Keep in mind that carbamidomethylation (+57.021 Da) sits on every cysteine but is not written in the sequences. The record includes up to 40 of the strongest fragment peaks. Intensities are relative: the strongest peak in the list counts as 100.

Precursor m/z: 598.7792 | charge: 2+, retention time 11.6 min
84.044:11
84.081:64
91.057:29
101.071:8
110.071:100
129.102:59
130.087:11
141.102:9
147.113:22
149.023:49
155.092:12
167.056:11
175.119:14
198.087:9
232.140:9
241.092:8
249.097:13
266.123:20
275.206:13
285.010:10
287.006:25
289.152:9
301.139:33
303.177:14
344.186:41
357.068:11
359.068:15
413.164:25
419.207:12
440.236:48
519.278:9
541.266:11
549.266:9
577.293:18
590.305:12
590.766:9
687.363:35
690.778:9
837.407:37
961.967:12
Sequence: QSGSPYHHAGR (confidence 99%)
Elemental formula: C50H73N19O16; Calculated monoisotopic mass: 1195.5483 Da; Mass error: -3.7 ppm; Share of listed intensity explained: 35%; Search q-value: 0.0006; Organism: Schistosoma mansoni
Peak annotations: 175.119 is y1, 232.140 is y2, 303.177 is y3, 440.236 is y4, 577.293 is y5, 289.152 is y5^2, 837.407 is y7, 419.207 is y7^2, 198.087 is b2-H2O, 101.071 is a1, 266.123 is int HAG, 84.044 is immonium Q-NH3, 110.071 is immonium H

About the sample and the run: The sample derives from Schistosoma mansoni. Recorded for this sample: material: male posterior third (back end); time: adult, 45 days after mouse infection; sex: male. Digested with trypsin.